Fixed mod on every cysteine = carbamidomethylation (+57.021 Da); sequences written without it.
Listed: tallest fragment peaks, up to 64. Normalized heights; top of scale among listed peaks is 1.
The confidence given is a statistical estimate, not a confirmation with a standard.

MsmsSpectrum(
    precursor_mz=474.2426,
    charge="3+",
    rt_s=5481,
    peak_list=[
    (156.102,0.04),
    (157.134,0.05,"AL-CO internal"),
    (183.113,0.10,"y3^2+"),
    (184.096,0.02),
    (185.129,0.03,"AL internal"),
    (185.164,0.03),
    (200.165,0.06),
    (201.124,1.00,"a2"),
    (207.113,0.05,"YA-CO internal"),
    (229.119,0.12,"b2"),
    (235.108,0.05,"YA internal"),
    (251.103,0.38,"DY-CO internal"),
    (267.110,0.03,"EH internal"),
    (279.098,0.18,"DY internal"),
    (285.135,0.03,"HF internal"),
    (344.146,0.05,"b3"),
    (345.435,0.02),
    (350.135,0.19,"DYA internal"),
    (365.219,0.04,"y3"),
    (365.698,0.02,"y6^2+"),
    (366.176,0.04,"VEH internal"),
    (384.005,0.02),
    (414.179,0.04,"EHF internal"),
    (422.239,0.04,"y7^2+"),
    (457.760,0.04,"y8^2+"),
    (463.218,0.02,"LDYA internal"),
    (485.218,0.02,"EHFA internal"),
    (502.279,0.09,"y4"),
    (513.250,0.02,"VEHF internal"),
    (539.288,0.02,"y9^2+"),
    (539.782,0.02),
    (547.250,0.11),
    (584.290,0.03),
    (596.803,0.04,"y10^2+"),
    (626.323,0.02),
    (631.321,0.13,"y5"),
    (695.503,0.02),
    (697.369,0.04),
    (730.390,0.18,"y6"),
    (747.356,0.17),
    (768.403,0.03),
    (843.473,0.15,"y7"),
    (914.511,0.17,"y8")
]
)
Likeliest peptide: DLDYALVEHFAK 0.99
Mods: none | Molecular formula: C66H97N15O20 | Theoretical neutral mass: 1419.7034 Da | Explained intensity: 85% | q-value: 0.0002 | Species: Ramazzottius varieornatus | Observed mass: 1419.706 Da | Order not fixed by the main ion series: D1-L2, F10-K12

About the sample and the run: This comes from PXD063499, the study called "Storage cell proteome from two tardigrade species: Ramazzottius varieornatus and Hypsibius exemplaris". The study's record names Ramazzottius varieornatus and Hypsibius exemplaris. Conditions of this sample: material: storage cells; treatment: starved 48 h. Proteins were subjected to digestion with trypsin. Tandem mass spectra were obtained on Orbitrap Exploris 480 by means of HCD fragmentation.